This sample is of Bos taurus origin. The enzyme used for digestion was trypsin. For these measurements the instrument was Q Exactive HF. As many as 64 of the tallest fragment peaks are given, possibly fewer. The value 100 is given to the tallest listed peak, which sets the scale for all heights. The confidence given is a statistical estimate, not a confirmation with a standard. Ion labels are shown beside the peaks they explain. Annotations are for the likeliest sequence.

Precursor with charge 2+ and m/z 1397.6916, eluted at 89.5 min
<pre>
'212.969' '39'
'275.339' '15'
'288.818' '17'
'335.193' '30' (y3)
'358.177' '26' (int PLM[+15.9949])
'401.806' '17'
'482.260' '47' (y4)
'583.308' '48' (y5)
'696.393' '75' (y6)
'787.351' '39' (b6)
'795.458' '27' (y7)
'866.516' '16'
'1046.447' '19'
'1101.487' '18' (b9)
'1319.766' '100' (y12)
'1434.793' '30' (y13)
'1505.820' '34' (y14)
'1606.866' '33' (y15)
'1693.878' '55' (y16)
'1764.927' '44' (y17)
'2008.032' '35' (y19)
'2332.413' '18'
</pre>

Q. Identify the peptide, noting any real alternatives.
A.
1) WENPLM[+15.9949]GWASTADPLSNLVLTFSTK (99%)

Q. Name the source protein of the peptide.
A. NADH dehydrogenase [ubiquinone] iron-sulfur protein 4, mitochondrial (NDUFS4, Q02375), residues 107 to 131.

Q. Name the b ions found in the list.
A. b6 and b9.